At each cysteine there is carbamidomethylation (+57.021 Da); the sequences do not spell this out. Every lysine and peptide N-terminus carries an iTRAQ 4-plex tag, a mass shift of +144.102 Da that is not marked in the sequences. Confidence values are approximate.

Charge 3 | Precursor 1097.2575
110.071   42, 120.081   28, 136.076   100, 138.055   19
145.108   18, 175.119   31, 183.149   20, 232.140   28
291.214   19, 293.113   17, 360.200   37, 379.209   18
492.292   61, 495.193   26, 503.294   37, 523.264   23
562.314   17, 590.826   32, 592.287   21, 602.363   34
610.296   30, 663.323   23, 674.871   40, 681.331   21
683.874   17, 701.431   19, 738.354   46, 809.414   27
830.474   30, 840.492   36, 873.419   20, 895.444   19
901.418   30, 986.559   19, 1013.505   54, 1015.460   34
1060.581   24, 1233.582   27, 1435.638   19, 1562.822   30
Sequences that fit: {"TSGLVVEVGHGVSYVVPIYEGYPLPSITGR": "high"}
Monoisotopic mass: 3288.7516 Da; Mass error: -0.3 ppm; Bond coverage: 13 of 29; Protein: Actin-like protein 7A (Actl7a, Q9QY84); Measured neutral mass: 3288.751 Da
Peak assignments: {"110.071": "imm. H", "136.076": "imm. Y", "145.108": "intact tag", "175.119": "y1", "232.140": "y2", "293.113": "internal-YE", "503.294": "b4", "562.314": "b10 2+", "590.826": "b11 2+", "602.363": "b5", "674.871": "b13-H2O 2+", "683.874": "b13 2+", "701.431": "b6", "830.474": "b7", "840.492": "y8", "986.559": "b9", "1060.581": "y10", "1562.822": "y14"}

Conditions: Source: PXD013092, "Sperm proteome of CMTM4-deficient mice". Biological source: Mus musculus. Recorded for this sample: material: sperm; itraq mix: Cmtm4 knockout and wild type. Proteins were subjected to digestion with trypsin. Spectrometer: Q Exactive.